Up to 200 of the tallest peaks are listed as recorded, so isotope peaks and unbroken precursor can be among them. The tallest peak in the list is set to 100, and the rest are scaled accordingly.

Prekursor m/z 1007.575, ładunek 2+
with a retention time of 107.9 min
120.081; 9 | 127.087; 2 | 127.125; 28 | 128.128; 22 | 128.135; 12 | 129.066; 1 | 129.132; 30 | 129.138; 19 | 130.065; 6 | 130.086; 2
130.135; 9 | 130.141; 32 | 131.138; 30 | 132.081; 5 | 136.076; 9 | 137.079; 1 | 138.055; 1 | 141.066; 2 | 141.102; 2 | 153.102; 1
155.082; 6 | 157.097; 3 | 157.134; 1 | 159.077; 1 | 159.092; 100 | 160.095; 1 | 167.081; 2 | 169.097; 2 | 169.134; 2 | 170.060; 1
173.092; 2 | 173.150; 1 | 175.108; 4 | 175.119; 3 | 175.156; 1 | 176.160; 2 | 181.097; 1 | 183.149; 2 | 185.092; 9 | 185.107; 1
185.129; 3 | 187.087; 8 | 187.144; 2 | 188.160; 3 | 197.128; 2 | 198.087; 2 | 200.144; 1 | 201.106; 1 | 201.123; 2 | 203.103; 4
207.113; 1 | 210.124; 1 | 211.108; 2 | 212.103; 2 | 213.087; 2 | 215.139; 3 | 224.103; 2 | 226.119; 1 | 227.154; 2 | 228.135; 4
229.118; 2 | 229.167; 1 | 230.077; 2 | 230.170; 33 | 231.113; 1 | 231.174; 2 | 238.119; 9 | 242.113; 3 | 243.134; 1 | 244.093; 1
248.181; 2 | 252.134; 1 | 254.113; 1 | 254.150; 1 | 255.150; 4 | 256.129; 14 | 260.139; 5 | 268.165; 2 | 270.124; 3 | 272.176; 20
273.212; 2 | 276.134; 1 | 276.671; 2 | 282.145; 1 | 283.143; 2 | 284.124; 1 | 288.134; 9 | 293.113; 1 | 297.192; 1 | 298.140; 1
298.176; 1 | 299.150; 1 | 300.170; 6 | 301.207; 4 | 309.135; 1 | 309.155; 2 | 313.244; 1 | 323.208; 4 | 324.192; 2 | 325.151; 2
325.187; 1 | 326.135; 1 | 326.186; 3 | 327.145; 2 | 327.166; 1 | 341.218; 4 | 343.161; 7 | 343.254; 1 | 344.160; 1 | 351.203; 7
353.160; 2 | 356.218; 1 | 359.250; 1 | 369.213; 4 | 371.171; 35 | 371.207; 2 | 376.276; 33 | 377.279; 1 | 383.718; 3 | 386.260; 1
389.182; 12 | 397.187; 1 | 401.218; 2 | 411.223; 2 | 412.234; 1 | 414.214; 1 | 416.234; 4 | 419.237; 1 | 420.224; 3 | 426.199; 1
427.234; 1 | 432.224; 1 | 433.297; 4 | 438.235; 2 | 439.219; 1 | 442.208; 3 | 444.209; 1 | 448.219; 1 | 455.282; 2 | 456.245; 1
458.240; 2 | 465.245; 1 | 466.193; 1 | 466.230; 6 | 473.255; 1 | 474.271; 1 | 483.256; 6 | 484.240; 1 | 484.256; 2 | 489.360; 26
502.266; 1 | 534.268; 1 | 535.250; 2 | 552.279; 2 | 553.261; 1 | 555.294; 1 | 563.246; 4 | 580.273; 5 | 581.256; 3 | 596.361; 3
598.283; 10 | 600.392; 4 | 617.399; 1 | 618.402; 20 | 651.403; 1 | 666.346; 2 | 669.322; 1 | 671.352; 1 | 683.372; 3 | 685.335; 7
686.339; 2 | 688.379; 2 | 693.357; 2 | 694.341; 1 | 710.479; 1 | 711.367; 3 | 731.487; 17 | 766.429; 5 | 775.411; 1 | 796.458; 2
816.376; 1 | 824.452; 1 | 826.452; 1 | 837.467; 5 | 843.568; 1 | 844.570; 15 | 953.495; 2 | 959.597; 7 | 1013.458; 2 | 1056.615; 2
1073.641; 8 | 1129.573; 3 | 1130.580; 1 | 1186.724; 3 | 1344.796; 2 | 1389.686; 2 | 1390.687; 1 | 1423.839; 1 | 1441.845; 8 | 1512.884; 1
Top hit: TTWIAPGTLNDLLELK(tmt) (prob. 99%)
Modifications: a TMT 6/10/11-plex tag on K16
Monoisotopic mass: 2013.1349 Da
Intensity explained: 71%
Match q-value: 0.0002
Protein: Aldehyde oxidase 3 (Aox3, G3X982)
Protein positions: 241-256
Assigned peaks:
376.276: y1
489.360: y2
618.402: y3
731.487: y4
844.570: y5
959.597: y6
1073.641: y7
1186.724: y8
1344.796: y10
1441.845: y11
1512.884: y12
203.103: b2
389.182: b3
502.266: b4
359.250: y1-NH3
600.392: y3-H2O
1056.615: y7-NH3
1423.839: y11-H2O
185.092: b2-H2O
371.171: b3-H2O
555.294: b5-H2O
175.108: a2
474.271: a4
127.087: internal PG-CO
141.066: internal GT-H2O
141.102: internal AP-CO
155.082: internal PG
157.134: internal IA-CO
159.077: internal GT
169.097: internal AP
185.129: internal IA
187.144: internal TL-CO
197.128: internal TL-H2O
201.123: internal DL-CO
215.139: internal TL
226.119: internal APG
228.135: internal LN
229.118: internal DL
230.077: internal ND
238.119: internal PGT-H2O
243.134: internal LE
256.129: internal PGT
260.139: internal TW-CO
270.124: internal TW-H2O
272.176: internal WI-CO
288.134: internal TW
300.170: internal WI
327.166: internal APGT
343.161: internal LND
356.218: internal LLE
369.213: internal PGTL
371.207: internal WIA
401.218: internal TWI
444.209: internal TLND
456.245: internal LNDL
483.256: internal PGTLN
598.283: internal PGTLND
159.092: imm(W)
230.170: cleaved tag
127.125: reporter
128.128: reporter
128.135: reporter
129.132: reporter
129.138: reporter
130.135: reporter
130.141: reporter
131.138: reporter
160.095: imm(W) M+1
231.174: cleaved tag M+1
377.279: y1 M+1
484.256: internal PGTLN M+1

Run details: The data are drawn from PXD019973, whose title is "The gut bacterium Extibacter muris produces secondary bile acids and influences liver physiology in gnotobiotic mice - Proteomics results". Sample species: Mus musculus. Proteins were digested with trypsin. Analysis was carried out on Q Exactive HF.